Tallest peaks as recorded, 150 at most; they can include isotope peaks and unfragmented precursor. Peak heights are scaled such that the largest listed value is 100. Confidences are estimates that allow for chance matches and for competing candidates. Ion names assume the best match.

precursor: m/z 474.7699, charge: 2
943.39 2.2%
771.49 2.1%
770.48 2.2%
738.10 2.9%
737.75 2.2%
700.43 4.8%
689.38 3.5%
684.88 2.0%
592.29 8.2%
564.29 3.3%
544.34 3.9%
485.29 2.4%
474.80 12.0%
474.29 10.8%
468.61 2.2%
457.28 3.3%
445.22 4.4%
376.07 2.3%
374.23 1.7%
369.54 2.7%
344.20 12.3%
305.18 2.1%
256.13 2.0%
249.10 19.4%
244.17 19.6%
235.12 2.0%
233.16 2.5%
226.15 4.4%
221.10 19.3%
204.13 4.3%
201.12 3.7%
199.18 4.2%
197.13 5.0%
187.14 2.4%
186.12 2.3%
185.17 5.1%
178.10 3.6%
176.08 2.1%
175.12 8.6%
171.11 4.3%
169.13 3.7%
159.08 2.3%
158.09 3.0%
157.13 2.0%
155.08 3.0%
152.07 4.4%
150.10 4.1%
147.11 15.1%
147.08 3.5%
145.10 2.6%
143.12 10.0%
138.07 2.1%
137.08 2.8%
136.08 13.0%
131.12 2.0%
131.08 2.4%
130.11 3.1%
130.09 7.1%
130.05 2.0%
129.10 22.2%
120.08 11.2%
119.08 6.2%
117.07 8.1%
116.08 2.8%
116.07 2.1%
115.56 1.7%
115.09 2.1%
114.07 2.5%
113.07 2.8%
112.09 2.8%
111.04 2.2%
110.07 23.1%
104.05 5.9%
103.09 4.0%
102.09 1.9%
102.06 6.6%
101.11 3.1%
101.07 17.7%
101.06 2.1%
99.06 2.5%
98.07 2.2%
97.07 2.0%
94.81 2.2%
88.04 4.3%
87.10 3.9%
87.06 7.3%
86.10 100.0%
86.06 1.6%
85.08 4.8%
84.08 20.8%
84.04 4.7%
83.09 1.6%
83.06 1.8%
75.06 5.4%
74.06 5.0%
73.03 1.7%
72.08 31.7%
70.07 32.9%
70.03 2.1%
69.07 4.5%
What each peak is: 147.11 [y(1)], 244.17 [y(2)], 700.43 [y(6)], 249.10 [b(2)], 445.22 [b(4)], 592.29 [b(5)], 129.10 [y(1)-18], 130.09 [y(1)-17], 226.15 [y(2)-18], 84.04 [a(1)], 221.10 [a(2)], 564.29 [a(5)], 169.13 [PV-28 internal], 197.13 [PV internal], 235.12 [HP internal], 344.20 [PVF internal], 70.07 [Imm-P], 72.08 [Imm-V], 84.08 [Imm-K-17], 86.10 [Imm-L/I], 101.07 [Imm-Q], 101.11 [Imm-K], 110.07 [Imm-H], 120.08 [Imm-F], 87.10 [Imm-L/I isotope], 130.11 [y(1)-18 isotope]
Plausible peptides:
#1 [Gln->pyro-Glu]-QHPVFIPK, probability 0.95
Elemental formula: C47H69N11O10; Precursor error: +2.5 ppm; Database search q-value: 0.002; From protein: Glucose-1-phosphate adenylyltransferase, GlgD subunit (glgD, B0M9V9); Location: 364-371; Order not fixed by the main ion series: Q1-H2, P3-V4

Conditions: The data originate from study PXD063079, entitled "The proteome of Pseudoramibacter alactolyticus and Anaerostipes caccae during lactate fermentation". Organisms in this study: Anaerostipes caccae and Pseudoramibacter alactolyticus. Sample conditions: material: cells; time: mid-exponential phase. The protease here was trypsin. Fragmentation by HCD; spectra measured on Q Exactive.